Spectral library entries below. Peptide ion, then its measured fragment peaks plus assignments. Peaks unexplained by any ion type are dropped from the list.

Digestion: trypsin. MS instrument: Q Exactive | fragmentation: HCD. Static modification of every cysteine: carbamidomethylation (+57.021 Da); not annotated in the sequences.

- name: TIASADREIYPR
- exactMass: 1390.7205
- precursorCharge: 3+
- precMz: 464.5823
m/e|RelativeIntensity|annotation
646.347|4|y11++ iso1
645.843|3|y11++
589.301|100|y10++
580.791|4|y10-NH3++
580.299|4|y10-H2O++
553.783|13|y9++
548.319|3|y4
286.150|8|internal RE
272.172|3|y2
255.145|5|y2-NH3
215.139|10|b2
187.144|74|a2
185.128|6|internal IA
175.119|14|y1
159.076|3|internal AS
158.092|2|y1-NH3
157.133|10|internal IA-CO
141.066|3|internal AS-H2O
136.076|9|immonium Y
131.082|4|internal AS-CO
112.087|4|immonium R-NH3
102.055|3|immonium E
ID confidence: high, 99%